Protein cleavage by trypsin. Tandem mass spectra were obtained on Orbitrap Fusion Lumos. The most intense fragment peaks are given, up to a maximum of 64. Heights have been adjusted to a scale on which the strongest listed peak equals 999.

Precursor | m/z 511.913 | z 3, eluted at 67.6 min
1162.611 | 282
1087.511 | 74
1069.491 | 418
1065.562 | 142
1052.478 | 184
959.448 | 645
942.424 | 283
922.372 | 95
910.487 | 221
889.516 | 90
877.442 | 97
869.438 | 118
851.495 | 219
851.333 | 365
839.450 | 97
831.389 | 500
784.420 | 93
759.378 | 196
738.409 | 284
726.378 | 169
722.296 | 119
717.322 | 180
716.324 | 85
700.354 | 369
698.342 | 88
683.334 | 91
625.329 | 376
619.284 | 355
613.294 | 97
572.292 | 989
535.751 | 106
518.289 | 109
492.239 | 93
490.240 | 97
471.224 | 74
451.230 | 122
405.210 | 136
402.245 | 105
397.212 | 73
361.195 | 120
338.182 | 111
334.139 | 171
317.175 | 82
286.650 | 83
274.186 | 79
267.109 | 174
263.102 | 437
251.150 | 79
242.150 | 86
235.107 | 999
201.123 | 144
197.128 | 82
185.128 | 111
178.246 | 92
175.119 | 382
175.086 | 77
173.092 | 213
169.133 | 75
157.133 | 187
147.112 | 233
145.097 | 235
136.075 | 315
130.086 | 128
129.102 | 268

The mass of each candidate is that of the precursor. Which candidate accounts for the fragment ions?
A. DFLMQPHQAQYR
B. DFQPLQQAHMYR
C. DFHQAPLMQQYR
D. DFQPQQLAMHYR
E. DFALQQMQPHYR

Option E, DFALQQMQPHYR. Per candidate, the matched b and y ions number 3 for A, 4 for B, 3 for C, 4 for D and 10 for E.

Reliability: very strong
Marked peaks: y1 (175.119), y2 (338.182), y4 (572.292), y4++ (286.650), y5 (700.354), y6 (831.389), y7 (959.448), y8 (1087.511), b2 (263.102), b3 (334.139), y7-NH3 (942.424), y8-NH3++ (535.751), a2 (235.107), int(AL-CO) (157.133), int(AL) (185.128), int(LQ) (242.150), immonium Y (136.075)